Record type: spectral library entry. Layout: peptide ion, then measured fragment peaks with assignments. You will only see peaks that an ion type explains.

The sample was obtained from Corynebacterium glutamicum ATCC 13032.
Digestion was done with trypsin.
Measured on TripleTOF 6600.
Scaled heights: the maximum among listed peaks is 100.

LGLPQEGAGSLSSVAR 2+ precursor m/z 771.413
175.121  45% [y1], 519.290  13% [y5], 632.383  9% [y6], 847.468  18% [y9], 886.469  18% [y10-H2O], 904.481  100% [y10], 1023.548  8% [b11], 1033.527  49% [y11]
1161.590  42% [y12], 1258.620  23% [y13]
Match probability: 99%

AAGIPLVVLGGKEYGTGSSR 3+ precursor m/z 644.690
115.088  15% [a2], 143.081  38% [b2], 175.118  6% [y1], 183.149  64% [int IP-CO], 186.125  7% [int GK], 199.144  9% [int VV], 200.105  48% [b3], 211.146  100% [int IP]
262.149  5% [y2], 268.166  8% [int GIP], 310.214  54% [int PLV], 339.202  5% [int AGIP], 406.209  10% [y4], 409.285  16% [int PLVV], 490.221  5% [y5-NH3], 507.255  4% [y5]
547.251  5% [y6-NH3], 564.271  22% [y6], 727.340  38% [y7], 838.366  10% [y8-H2O], 856.384  35% [y8], 984.478  17% [y9], 1041.504  24% [y10], 1080.527  5% [y11-H2O]
1081.496  10% [y11-NH3], 1098.517  97% [y11], 1193.596  12% [y12-H2O], 1211.607  87% [y12], 1292.656  10% [y13-H2O], 1310.678  42% [y13], 1409.746  22% [y14], 1522.822  5% [y15]
Match probability: 99%